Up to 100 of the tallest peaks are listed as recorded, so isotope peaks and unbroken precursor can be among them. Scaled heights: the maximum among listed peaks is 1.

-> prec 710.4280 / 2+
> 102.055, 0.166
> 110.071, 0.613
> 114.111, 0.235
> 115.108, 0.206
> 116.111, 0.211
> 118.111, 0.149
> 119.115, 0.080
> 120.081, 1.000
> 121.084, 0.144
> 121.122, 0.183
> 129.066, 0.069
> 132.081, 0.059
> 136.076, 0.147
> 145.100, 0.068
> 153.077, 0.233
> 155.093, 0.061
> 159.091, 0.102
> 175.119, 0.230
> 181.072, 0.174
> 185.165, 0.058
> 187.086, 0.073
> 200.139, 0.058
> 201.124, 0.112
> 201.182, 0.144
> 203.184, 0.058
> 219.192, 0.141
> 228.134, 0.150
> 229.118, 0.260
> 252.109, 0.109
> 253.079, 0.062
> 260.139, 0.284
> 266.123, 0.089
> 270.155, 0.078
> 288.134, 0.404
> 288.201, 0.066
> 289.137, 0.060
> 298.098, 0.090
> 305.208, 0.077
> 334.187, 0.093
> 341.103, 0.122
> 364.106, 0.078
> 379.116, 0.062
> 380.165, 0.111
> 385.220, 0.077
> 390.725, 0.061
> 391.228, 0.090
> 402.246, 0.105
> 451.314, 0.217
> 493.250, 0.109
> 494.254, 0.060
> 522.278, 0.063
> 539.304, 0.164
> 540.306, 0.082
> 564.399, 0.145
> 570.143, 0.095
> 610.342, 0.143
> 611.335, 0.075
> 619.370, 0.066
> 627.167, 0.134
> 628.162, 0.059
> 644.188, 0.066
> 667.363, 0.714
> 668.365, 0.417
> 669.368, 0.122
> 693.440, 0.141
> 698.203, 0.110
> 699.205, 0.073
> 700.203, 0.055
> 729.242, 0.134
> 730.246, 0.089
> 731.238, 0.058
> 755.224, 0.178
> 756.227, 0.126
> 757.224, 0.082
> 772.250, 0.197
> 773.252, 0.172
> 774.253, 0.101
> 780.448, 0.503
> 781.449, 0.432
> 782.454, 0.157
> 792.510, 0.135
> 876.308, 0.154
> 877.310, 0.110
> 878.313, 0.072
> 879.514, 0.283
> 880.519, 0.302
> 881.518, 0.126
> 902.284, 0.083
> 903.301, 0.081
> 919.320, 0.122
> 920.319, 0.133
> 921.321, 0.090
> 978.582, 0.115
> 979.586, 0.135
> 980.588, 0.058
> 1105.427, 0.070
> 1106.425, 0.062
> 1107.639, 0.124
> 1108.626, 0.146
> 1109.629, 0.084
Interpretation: TWLNLVELK[+304.2054] (prob. 0.90)
PTMs: an iTRAQ 8-plex tag on K9; Formula: C60[13C]7H110N15[15N]O17; Calculated mass: 1418.8440 Da; Bond coverage: 5 of 8; Observed mass: 1418.841 Da
Marked peaks: 451.314 -> y1; 564.399 -> y2; 693.440 -> y3; 792.510 -> y4; 288.134 -> b2; 260.139 -> a2; 102.055 -> immonium E; 159.091 -> immonium W; 114.111 -> reporter ion; 115.108 -> reporter ion; 116.111 -> reporter ion; 118.111 -> reporter ion; 119.115 -> reporter ion; 121.122 -> reporter ion; 289.137 -> b2 iso1

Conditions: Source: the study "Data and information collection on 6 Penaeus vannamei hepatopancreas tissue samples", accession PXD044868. Taxonomy: Penaeus vannamei. Proteins were cut into peptides with trypsin. Mass spectrometer used: Q Exactive HF.